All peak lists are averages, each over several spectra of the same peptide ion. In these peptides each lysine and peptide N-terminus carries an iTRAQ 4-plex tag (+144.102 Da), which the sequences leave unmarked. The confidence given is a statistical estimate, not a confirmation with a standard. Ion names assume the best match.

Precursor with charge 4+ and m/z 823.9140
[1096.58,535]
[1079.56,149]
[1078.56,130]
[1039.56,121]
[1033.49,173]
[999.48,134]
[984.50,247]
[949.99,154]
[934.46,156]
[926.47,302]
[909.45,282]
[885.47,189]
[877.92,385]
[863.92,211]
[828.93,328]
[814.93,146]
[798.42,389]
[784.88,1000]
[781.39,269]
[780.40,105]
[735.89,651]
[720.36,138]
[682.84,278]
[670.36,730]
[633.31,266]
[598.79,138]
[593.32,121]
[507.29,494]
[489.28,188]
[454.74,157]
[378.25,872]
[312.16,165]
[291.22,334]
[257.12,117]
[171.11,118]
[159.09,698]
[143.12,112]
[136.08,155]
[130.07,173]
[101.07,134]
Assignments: 101.07: imm(Q), 136.08: imm(Y), 143.12: internal IG-CO, 159.09: imm(W), 171.11: internal IG, 257.12: internal QQ, 291.22: y1, 378.25: y2, 454.74: y6-H2O^2+, 489.28: y3-H2O, 507.29: y3, 593.32: b10-H3PO4^2+, 598.79: b9^2+, 633.31: b10-H2O^2+, 670.36: y4, 682.84: b11-H2O^2+, 720.36: b12^2+, 735.89: b13-H3PO4^2+, 780.40: y5-H2O, 781.39: y5-NH3, 784.88: b13^2+, 798.42: y5, 828.93: b14-H3PO4^2+, 877.92: b14^2+, 885.47: b15-H3PO4^2+, 909.45: y6-NH3, 926.47: y6, 934.46: b15^2+, 949.99: b16-H3PO4^2+, 1033.49: b17-H2O^2+, 1039.56: y7, 1078.56: y8-H2O, 1079.56: y8-NH3, 1096.58: y8
Peptide candidates:
* IS[+79.9663]GSRTLEQSVGEWLESIGLQQYESK [0.50]
* ISGS[+79.9663]RTLEQSVGEWLESIGLQQYESK [0.30]
* ISGSRT[+79.9663]LEQSVGEWLESIGLQQYESK [0.10]
* ISGSRTLEQS[+79.9663]VGEWLESIGLQQYESK [0.05]
Protein: Ankyrin repeat and SAM domain-containing protein 1A (Anks1a, P59672)

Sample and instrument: The sample was taken from Mus musculus. Precursor fragmentation: HCD.